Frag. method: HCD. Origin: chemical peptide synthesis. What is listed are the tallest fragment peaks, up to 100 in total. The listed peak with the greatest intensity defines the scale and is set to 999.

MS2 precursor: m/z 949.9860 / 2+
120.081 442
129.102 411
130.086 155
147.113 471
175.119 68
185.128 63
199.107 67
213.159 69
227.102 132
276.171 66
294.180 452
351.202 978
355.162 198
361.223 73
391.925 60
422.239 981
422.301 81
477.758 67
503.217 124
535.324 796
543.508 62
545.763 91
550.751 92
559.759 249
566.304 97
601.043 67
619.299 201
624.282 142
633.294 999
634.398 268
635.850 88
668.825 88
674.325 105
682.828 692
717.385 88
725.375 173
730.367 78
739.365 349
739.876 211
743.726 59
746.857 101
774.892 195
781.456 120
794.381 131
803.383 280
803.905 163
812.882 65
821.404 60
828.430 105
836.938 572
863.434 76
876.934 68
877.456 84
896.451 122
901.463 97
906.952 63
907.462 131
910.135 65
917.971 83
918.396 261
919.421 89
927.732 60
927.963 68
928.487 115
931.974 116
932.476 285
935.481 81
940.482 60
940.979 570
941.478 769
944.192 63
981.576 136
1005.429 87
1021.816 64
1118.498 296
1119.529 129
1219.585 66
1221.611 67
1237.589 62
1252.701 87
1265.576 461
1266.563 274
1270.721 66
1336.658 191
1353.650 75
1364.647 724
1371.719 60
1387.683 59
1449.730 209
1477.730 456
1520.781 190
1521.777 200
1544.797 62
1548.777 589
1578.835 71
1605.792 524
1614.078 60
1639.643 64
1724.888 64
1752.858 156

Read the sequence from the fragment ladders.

The neutral mass of the precursor (m/z 949.9860, 2+) is 1897.957 Da.

Reading the y ions from the C-terminus, with water plus a proton (19.018) as the start:
y1 147.113: +128.095 = K
y2 294.180: +147.067 = F
y3 351.202: +57.022 = G
y4 422.239: +71.037 = A
y5 535.324: +113.085 = L/I
y6 634.398: +99.074 = V
y7 781.456: +147.058 = F
y9 981.576: +200.120 = possibly L/I + S, or T + V (order not shown)
y11 1252.701: +271.125 = possibly D + R (order not shown)
y13 1544.797: +292.096 = possibly E + Y (order not shown)
Mass difference, last y ion to MH+: 354.17 = a stretch that the mass alone does not identify

b series, reading in from the N-terminus, initial value a proton (1.007):
b2 227.102: +226.095 = possibly E + P (order not shown)
b3 355.162: +128.060 = Q
b(n) 918.396: +563.234 = a stretch that the mass alone does not identify
b(n) 1005.429: +87.033 = S
b(n) 1265.576: +260.147 = possibly F + L/I (order not shown)
b(n) 1364.647: +99.071 = V
b(n) 1477.730: +113.083 = L/I
b(n) 1548.777: +71.047 = A
b(n) 1605.792: +57.015 = G
b(n) 1752.858: +147.066 = F
From the last b ion to the whole peptide (MH+, less water): 128.10 = K

b 1005.429 plus y 781.456 differs from the neutral mass plus two protons by 113.09 = L/I

The steps fix {226.095}Q{292.096}{271.125}SLFVLAGFK, where a mass stands for residues that they leave open. Leu and Ile weigh the same, so both are written L.

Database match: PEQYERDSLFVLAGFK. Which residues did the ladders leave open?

Gap 226.095 -> PE (226.095)
Gap 292.096 -> YE (292.106)
Gap 271.125 -> RD (271.128)
Its calculated mass is 1897.957 Da, and the precursor gives 1897.957.

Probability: 99%
Explained peaks: 147.113: y1; 294.180: y2; 351.202: y3; 422.239: y4; 535.324: y5; 634.398: y6; 781.456: y7; 981.576: y9; 1252.701: y11; 1544.797: y13; 836.938: y14++; 901.463: y15++; 227.102: b2; 355.162: b3; 918.396: b7; 1005.429: b8; 503.217: b8++; 559.759: b9++; 1265.576: b10; 633.294: b10++; 1364.647: b11; 682.828: b11++; 1477.730: b12; 739.365: b12++; 1548.777: b13; 774.892: b13++; 1605.792: b14; 1752.858: b15; 876.934: b15++; 129.102: y1-H2O; 130.086: y1-NH3; 276.171: y2-H2O; 828.430: y14-NH3++; 550.751: b9-H2O++; 624.282: b10-H2O++; 730.367: b12-H2O++; 199.107: a2; 1237.589: a10; 1336.658: a11; 1449.730: a12; 1520.781: a13; 940.979: parent-H2O++; 941.478: parent-NH3++; 185.128: int LA; 213.159: int VL; 120.081: Imm-F; 1521.777: a13 iso1